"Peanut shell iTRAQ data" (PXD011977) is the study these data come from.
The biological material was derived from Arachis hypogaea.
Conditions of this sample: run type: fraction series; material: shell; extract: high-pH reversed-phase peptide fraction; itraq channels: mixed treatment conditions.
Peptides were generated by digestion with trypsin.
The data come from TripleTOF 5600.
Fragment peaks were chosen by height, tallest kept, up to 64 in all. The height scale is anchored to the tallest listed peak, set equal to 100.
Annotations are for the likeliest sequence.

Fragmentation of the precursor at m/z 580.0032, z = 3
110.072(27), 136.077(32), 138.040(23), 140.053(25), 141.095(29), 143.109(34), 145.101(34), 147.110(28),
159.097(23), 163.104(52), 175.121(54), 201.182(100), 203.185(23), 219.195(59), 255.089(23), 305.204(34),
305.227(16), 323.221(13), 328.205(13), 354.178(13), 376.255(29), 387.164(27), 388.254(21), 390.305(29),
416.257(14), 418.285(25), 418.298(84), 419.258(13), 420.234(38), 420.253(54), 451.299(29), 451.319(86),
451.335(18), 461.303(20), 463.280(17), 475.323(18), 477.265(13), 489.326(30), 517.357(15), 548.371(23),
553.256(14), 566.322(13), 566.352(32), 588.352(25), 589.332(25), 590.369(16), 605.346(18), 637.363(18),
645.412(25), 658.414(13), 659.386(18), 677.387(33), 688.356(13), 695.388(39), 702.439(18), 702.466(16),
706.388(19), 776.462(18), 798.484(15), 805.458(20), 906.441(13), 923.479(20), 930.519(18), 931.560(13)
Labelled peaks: 451.319 y1 +K[iTRAQ8plex] | 566.352 y2 +D | 695.388 y3 +E | 923.479 y5 +DL | 418.298 b1 +[iTRAQ8plex]-I | 645.412 b3 +IN | 702.439 b4 +G | 930.519 b6 +LD | 677.387 y3-H2O | 906.441 y5-NH3 | 798.484 b5-NH3 | 390.305 a1
First choice: [iTRAQ8plex]-IINGLDLEDK[iTRAQ8plex]
Chance of being right: 99%
Mods: an iTRAQ 8-plex tag on the N-terminus and an iTRAQ 8-plex tag on K10; Precursor error: -14.7 ppm; Cleavages seen: 8 of 9